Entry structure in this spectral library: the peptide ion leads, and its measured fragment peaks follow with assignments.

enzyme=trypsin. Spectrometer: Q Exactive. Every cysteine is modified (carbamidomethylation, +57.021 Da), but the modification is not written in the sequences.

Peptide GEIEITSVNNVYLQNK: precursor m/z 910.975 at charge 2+
101.071: 100 [imm(Q)]
102.056: 92 [imm(E)]
129.102: 365 [y1-H2O]
130.087: 57 [y1-NH3]
136.076: 105 [imm(Y)]
147.113: 152 [y1]
159.076: 94 [a2]
171.076: 64
173.128: 122
175.118: 106
181.964: 62
187.072: 895 [b2]
197.128: 240 [IT-H2O internal]
213.632: 63
215.140: 660 [IT internal]
226.118: 63
229.094: 154 [NN internal]
243.134: 999 [EI internal]
255.135: 125
261.157: 587 [y2]
261.586: 62
270.145: 148
272.161: 167 [a3]
288.120: 125
300.155: 809 [b3]
316.113: 86
326.170: 117
328.163: 463 [VNN internal]
371.207: 153 [y3-H2O]
372.187: 416 [y3-NH3]
377.185: 100 [NVY internal]
389.213: 327 [y3]
401.203: 167 [a4]
415.191: 74 [SVNN internal]
429.199: 567 [b4]
491.225: 131 [NNVY internal]
499.215: 81
502.301: 747 [y4]
514.268: 188
604.668: 83
665.360: 673 [y5]
992.507: 165 [y8]
1091.583: 188 [y9]
1178.623: 213 [y10]
1279.646: 145 [y11]
Confidence: high

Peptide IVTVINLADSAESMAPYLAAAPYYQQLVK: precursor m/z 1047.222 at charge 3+
101.989: 27
102.333: 29
104.053: 167 [imm(M)]
122.970: 29
136.076: 182 [imm(Y)]
141.102: 36 [AP-CO internal]
147.113: 60 [y1]
169.098: 65 [AP internal]
173.129: 54 [VT-CO internal]
183.113: 26 [VT-H2O internal]
185.165: 214 [a2]
201.125: 97 [VT internal]
213.160: 245 [b2]
228.134: 68 [IN internal]
233.129: 794 [PY-CO internal]
246.180: 29 [y2]
257.124: 38 [QQ internal]
261.124: 764 [PY internal]
282.181: 28
292.129: 43 [YQ internal]
296.197: 184 [b3-H2O]
304.169: 27
314.207: 231 [b3]
332.160: 70 [APY internal]
341.219: 56 [INL internal]
346.212: 42
374.209: 339 [PYL internal]
395.264: 189 [b4-H2O]
413.277: 129 [b4]
420.188: 39 [YQQ internal]
424.186: 71 [PYY internal]
445.245: 145 [APYL internal]
470.294: 51 [y4-NH3]
487.321: 83 [y4]
516.281: 143 [PYLAA internal]
524.315: 32
526.361: 37 [b5]
538.295: 45
541.339: 56
552.245: 153 [PYYQ internal]
587.316: 82 [PYLAAA internal]
615.386: 40 [y5]
624.390: 34
640.400: 53 [b6]
652.309: 33
680.306: 208 [PYYQQ internal]
753.483: 70 [b7]
770.340: 34
778.443: 53 [y6]
793.387: 80 [PYYQQL internal]
892.444: 53
1038.560: 999 [y8]
1109.589: 343 [y9]
1180.623: 246 [y10]
1251.662: 70 [y11]
1252.678: 128
1295.696: 69 [b13-H2O]
1352.136: 46
1366.709: 48
1624.849: 93 [y14]
1625.877: 63
1993.851: 49
Confidence: high

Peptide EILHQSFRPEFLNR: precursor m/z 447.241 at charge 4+
101.071: 58 [imm(Q)]
110.072: 662 [imm(H)]
112.087: 74 [imm(R-NH3)]
115.087: 37
120.081: 499 [imm(F)]
129.066: 143
129.103: 237
130.086: 138
136.076: 200
147.113: 189
149.024: 210
149.045: 101
166.061: 66
169.098: 49
169.134: 49
175.119: 190 [y1]
180.102: 291
183.112: 68
197.128: 401
199.180: 116
200.139: 34
201.123: 79
203.103: 51
207.113: 59
223.063: 35
223.155: 61
225.043: 58
228.134: 59
234.123: 68
244.165: 122
251.150: 149
260.197: 62
261.128: 33
272.135: 70 [y2-NH3]
287.150: 32
289.162: 130 [y2]
333.103: 194
335.104: 40
335.218: 73
343.017: 71
344.995: 33
359.027: 152
361.026: 999
375.168: 77
375.207: 41
391.234: 34
402.246: 75 [y3]
407.265: 53
453.071: 35
481.277: 35
572.378: 33
634.396: 116
669.425: 102
715.872: 33 [y11(2+)]
717.433: 47
719.050: 207
775.405: 87 [y6]
781.426: 88
1165.614: 271 [y9]
1219.621: 56 [b10-H2O]
1276.649: 175 [y10-NH3]
1293.672: 587 [y10]
1395.697: 391
1430.724: 209 [y11]
Confidence: high

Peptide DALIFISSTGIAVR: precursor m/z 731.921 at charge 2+
100.630: 51
102.056: 92
110.072: 73
114.397: 52
120.081: 466 [imm(F)]
129.102: 228
130.086: 77
136.076: 297
141.054: 49
147.113: 284
151.009: 55
158.191: 51
159.077: 94 [a2]
159.092: 137
169.134: 118
171.113: 126 [GI internal]
173.129: 411 [IS-CO internal]
175.120: 444 [y1]
183.149: 58
185.166: 82
186.087: 71
187.072: 525 [b2]
197.129: 68
199.180: 107
201.124: 269 [IS internal]
227.106: 58
233.166: 93 [IF-CO internal]
255.109: 65
261.161: 107 [IF internal]
262.122: 64
276.103: 89
300.156: 855 [b3]
334.141: 62
413.241: 81 [b4]
443.098: 145
654.341: 65
703.414: 199 [y7]
790.442: 802 [y8]
853.757: 69
903.517: 622 [y9]
978.646: 83
1050.596: 999 [y10]
1163.671: 91 [y11]
1313.897: 111
1408.872: 117
Confidence: high

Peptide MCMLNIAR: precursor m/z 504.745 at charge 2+
102.056: 86
104.054: 423 [imm(M)]
110.072: 80
120.081: 353
129.103: 272
130.066: 50
130.087: 80
133.043: 61 [imm(C(cam))]
136.076: 371
147.113: 112
149.075: 229
153.102: 114
155.081: 45
159.092: 60
169.134: 51
171.113: 528
173.129: 307
175.119: 657 [y1]
183.150: 915
197.128: 74
199.108: 413
211.144: 249
216.080: 94
226.156: 41
229.131: 74 [y2-NH3]
244.166: 195
246.156: 47 [y2]
264.084: 121 [a2]
275.053: 72
288.204: 72
292.080: 179 [b2]
294.182: 106
315.177: 115
342.213: 87 [y3-NH3]
351.139: 79
358.183: 40
361.187: 115
372.725: 55
401.288: 120
442.493: 43
444.173: 111
453.753: 43
455.262: 112
473.285: 177 [y4]
480.164: 117
484.329: 354
541.344: 42
544.195: 47
548.324: 80
567.363: 949
586.371: 275 [y5]
631.360: 999
680.445: 806
695.353: 197
708.392: 81
717.347: 60
717.410: 448 [y6]
744.450: 635
772.309: 182
777.498: 407
808.438: 97
841.501: 644
877.439: 260 [y7]
905.496: 266
Confidence: high